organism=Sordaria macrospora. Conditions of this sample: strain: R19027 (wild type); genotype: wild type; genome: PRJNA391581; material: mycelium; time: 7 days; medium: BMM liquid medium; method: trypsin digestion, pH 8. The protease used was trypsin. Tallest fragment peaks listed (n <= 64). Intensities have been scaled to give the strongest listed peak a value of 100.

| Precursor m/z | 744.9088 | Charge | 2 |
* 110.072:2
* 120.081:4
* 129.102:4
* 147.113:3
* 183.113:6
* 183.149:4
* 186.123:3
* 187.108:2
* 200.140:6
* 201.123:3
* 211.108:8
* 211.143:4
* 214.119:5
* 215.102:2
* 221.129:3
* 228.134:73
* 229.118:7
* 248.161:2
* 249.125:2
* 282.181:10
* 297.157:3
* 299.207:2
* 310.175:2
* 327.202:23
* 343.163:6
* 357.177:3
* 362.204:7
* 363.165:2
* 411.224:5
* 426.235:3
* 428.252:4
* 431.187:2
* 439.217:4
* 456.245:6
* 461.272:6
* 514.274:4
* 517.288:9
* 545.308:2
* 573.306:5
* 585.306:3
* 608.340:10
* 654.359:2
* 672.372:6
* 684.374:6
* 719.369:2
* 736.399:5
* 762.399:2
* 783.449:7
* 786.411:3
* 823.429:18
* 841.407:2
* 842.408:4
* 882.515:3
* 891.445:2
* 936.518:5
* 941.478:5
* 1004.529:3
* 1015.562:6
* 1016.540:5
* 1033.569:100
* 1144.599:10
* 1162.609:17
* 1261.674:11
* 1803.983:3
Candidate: LNVEPLSQFVNTK (very strong, 99%)
Mods: none | Elemental formula: C67H109N17O21 | Theoretical neutral mass: 1487.7984 Da | Error: +3.1 ppm | Explained intensity: 83% | Cleavages seen: 11 of 12 | Protein match: HECT-type E3 ubiquitin transferase (SMACR_00686, A0A8S8ZV61) | Location: 1473-1485 | Protein's organism: Sordaria macrospora
Peak identities: 120.081 is F immonium | 129.102 is y1-H2O | 147.113 is y1 | 183.113 is int. LS-H2O | 183.149 is int. PL-CO | 186.123 is int. NV-CO | 200.140 is a2 | 201.123 is int. LS | 211.108 is b2-NH3 | 211.143 is int. PL | 214.119 is int. NV | 228.134 is b2 | 229.118 is int. VE | 248.161 is y2 | 299.207 is a3 | 310.175 is b3-NH3 | 327.202 is b3 | 343.163 is int. NVE | 362.204 is y3 | 363.165 is int. SQF | 426.235 is int. PLSQ | 428.252 is a4 | 439.217 is b4-NH3 | 456.245 is b4 | 461.272 is y4 | 517.288 is y9++ | 573.306 is int. PLSQF | 608.340 is y5 | 672.372 is int. PLSQFV | 719.369 is y6-NH3 | 736.399 is y6 | 823.429 is y7 | 936.518 is y8 | 1015.562 is y9-H2O | 1016.540 is y9-NH3 | 1033.569 is y9 | 1144.599 is y10-H2O | 1162.609 is y10 | 1261.674 is y11
Likely also present: DVEDFVVVAGNPAR (2+, m/z 744.38): 215.102 is b2 | 514.274 is y5 | 585.306 is y6 | 783.449 is y8 | 882.515 is y9